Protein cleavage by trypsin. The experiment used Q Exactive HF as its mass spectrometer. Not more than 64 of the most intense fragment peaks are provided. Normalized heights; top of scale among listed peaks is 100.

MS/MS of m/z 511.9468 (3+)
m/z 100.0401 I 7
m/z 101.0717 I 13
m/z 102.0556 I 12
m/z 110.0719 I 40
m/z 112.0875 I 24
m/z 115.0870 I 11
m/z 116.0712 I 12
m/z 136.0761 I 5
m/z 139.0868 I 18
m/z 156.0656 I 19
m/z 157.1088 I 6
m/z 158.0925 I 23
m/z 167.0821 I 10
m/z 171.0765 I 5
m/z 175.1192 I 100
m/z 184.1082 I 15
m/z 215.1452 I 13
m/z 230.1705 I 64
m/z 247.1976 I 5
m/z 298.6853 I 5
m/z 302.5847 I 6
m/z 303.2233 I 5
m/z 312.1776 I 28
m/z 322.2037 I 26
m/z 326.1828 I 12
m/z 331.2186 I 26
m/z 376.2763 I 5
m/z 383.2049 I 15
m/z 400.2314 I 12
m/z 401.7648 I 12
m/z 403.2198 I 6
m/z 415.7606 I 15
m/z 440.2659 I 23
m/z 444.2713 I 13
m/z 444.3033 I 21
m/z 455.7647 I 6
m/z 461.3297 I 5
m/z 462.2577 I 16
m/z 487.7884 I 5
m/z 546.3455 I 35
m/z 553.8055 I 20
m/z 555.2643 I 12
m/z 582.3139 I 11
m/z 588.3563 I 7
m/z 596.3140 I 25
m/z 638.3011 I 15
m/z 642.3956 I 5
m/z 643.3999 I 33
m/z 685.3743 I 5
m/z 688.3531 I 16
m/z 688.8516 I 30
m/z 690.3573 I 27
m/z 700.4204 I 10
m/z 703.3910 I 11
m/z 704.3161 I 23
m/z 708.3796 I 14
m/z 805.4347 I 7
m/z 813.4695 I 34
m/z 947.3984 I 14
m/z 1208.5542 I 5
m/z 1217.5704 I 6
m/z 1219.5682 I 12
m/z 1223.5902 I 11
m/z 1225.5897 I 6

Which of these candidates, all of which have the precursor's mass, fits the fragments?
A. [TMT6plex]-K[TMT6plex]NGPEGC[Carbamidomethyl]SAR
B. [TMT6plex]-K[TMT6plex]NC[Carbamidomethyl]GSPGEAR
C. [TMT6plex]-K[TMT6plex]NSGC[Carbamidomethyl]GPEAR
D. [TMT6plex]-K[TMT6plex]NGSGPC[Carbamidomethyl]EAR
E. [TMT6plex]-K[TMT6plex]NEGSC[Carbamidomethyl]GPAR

[TMT6plex]-K[TMT6plex]NEGSC[Carbamidomethyl]GPAR, listed as E. Number of matched b and y ions: 2 for A, 2 for B, 2 for C, 2 for D and 8 for E.

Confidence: very high
Assignments: y(1) = 175.1192 | y(4) = 400.2314 | y(7) = 704.3161 | y(9) = 947.3984 | b(3)(2+) = 415.7606 | b(4)(2+) = 444.2713 | b(5)(2+) = 487.7884 | b(7)(2+) = 596.3140 | y(1)-H2O = 157.1088 | y(1)-NH3 = 158.0925 | y(3)-NH3 = 326.1828 | y(4)-NH3 = 383.2049 | immonium E = 102.0556 | immonium R-NH3 = 112.0875 | tag ion = 230.1705